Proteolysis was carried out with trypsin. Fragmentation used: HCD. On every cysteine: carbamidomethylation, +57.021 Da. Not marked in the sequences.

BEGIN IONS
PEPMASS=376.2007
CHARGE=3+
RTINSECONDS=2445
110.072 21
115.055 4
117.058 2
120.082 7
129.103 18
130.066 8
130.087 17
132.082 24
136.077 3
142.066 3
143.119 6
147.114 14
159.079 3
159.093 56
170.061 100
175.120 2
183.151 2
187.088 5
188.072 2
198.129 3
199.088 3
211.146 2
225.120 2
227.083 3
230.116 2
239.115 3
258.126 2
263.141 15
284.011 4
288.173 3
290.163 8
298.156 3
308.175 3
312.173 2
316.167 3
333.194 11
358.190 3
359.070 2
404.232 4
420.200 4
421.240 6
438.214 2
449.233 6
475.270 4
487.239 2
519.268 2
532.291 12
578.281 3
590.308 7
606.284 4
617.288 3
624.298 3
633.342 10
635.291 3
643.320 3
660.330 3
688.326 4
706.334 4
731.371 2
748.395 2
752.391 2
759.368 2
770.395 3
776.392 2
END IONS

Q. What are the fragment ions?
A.
  147.114 y1
  333.194 y2
  404.232 y3
  475.270 y4
  532.291 y5
  633.342 y6
  770.395 y7
  298.156 b5++
  129.103 y1-H2O
  130.087 y1-NH3
  316.167 y2-NH3
  752.391 y7-H2O
  776.392 b8-H2O
  230.116 int TGA
  308.175 int GIH
  110.072 imm(H)
  159.093 imm(W)

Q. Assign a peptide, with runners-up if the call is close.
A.
- WGIHTGAAWK - 99%

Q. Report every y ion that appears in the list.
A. y1, y2, y3, y4, y5, y6 and y7.

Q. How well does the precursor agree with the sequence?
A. Error in ppm: +7.4 (calculated m/z 376.1979).

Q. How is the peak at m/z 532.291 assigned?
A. Ion y5 is the peak at m/z 532.291: the last 5 residues (GAAWK), charge 1+.